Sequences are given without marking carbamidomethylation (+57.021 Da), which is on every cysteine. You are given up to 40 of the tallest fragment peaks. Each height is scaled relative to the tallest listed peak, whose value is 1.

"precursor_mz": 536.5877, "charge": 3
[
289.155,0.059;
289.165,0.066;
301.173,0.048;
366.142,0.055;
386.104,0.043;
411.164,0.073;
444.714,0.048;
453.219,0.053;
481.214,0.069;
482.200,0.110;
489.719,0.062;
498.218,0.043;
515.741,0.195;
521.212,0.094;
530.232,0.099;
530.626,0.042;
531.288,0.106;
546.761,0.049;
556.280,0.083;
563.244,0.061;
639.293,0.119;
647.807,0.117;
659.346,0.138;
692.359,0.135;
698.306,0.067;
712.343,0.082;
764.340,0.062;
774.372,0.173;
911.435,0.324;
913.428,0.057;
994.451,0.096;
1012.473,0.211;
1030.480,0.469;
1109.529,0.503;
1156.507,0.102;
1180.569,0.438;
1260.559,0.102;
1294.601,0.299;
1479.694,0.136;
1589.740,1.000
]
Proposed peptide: QGGANAPTHDQIENR
How sure: firm
Alternatives: n/a
PTMs: none; Molecular formula: C64H102N24O25; Precursor mass error: -2.2 ppm; Explained intensity: 50%; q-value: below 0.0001; From protein: Parvulin-like PPIase (CCNA_01759, A0A0H3C8Y4); Position in protein: 409-423; Measured neutral mass: 1606.741 Da; Order taken from the database: G2-A4, I12-E13, N14-R15
Peak annotations: 289.165 y_2 | 531.288 y_4 | 659.346 y_5 | 774.372 y_6 | 911.435 y_7 | 1012.473 y_8 | 1109.529 y_9 | 1180.569 y_10 | 1294.601 y_11 | 647.807 y_11^2 | 1479.694 y_14 | 546.761 y_9-17^2 | 639.293 y_11-17^2 | 411.164 b_5-17 | 481.214 b_6-18 | 482.200 b_6-17 | 530.232 b_11-18^2

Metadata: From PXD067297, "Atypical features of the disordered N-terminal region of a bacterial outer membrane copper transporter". Source species: Caulobacter vibrioides NA1000. Recorded for this sample: strain: NA1000; medium: PYE. Protease: trypsin. Acquisition instrument: timsTOF Pro.